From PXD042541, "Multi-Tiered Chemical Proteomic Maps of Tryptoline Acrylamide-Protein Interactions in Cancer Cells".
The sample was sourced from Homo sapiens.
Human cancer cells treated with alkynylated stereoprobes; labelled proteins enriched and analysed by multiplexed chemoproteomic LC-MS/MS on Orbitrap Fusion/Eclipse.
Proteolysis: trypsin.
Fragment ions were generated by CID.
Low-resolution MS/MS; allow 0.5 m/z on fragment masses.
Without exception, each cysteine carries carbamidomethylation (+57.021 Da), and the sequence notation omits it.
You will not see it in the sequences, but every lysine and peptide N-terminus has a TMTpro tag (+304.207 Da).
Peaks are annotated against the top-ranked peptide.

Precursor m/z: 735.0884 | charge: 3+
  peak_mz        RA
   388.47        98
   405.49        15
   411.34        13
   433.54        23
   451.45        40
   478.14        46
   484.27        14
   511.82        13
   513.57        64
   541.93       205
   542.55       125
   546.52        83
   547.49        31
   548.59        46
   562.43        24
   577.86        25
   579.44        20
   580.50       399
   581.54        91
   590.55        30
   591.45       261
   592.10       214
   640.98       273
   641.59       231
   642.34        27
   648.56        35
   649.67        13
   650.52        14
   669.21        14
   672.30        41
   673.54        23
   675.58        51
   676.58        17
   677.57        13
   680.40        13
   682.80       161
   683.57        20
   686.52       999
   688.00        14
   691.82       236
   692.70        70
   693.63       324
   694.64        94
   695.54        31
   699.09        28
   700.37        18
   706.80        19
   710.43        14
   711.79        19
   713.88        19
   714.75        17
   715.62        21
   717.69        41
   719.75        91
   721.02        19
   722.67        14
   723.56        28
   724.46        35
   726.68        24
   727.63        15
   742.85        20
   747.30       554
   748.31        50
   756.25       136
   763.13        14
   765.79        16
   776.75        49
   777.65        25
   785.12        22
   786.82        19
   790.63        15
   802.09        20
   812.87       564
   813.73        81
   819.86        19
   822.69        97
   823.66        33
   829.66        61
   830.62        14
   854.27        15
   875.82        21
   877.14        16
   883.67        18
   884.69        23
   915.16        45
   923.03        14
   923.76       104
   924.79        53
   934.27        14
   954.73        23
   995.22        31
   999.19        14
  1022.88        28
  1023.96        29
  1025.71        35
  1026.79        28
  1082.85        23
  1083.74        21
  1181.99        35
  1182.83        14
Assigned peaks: {"812.87": "b_14^2+", "747.30": "b_13-H2O^2+", "580.50": "y_2", "693.63": "y_3", "640.98": "b_11^2+", "591.45": "b_10^2+", "691.82": "b_12^2+", "541.93": "b_9^2+", "682.80": "b_12-H2O^2+", "756.25": "b_13^2+", "923.76": "y_5", "822.69": "y_4", "694.64": "y_3 isotope", "581.54": "y_2 isotope", "513.57": "b_8^2+", "924.79": "y_5 isotope", "675.58": "y_3-H2O", "717.69": "y_11^2+", "1025.71": "b_8", "1181.99": "b_10", "823.66": "y_4 isotope", "1022.88": "y_6", "1026.79": "b_8 isotope", "1082.85": "b_9", "954.73": "b_7", "676.58": "y_3-H2O isotope", "1182.83": "b_10 isotope"}
Best hit: YGGSTIAAGVVTEIKE [0.90]
Molecular formula: C86[13C]14H165N19[15N]4O31 | Error: +1.8 ppm | Protein's organism: Homo sapiens | Precursor neutral mass: 2202.243 Da